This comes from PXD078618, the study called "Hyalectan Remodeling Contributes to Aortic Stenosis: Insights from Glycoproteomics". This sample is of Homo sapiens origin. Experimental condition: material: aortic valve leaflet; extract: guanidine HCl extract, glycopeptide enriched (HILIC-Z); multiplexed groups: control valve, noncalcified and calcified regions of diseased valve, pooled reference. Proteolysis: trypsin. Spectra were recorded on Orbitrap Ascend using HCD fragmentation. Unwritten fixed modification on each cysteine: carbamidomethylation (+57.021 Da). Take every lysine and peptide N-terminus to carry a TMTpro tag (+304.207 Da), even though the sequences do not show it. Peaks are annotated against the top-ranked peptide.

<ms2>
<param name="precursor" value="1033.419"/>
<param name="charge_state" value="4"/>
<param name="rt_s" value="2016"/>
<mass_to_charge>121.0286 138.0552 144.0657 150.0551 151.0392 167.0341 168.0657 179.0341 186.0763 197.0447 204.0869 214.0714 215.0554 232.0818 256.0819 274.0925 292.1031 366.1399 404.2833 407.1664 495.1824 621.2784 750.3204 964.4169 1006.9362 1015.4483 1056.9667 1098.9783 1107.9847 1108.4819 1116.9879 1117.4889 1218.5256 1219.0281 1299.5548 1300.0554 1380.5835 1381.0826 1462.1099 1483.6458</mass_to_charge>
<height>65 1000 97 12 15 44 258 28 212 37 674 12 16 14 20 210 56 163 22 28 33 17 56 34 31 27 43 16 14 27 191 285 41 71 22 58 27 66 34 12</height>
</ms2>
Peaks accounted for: 621.28 = y6; 750.32 = y7 +E; 964.42 = y9 +VD; 404.28 = b1 +V; 138.06 = HexNAc fragment oxonium; 144.07 = HexNAc fragment oxonium; 168.07 = HexNAc-2H2O oxonium; 186.08 = HexNAc-H2O oxonium; 204.09 = HexNAc oxonium; 274.09 = NeuAc-H2O oxonium; 292.10 = NeuAc oxonium; 366.14 = HexHexNAc oxonium; 1015.45 = Y0++; 1116.99 = Y1++; 1218.53 = Y2++; 1299.55 = Y3++; 1380.58 = Y4++; 1117.49 = Y1++ isotope; 1219.03 = Y2++ isotope; 1300.06 = Y3++ isotope; 1381.08 = Y4++ isotope
Peptide: VNGSCEDVDECATGGR with an N-glycan of about 2101 Da, composition not settled
P(correct): 0.90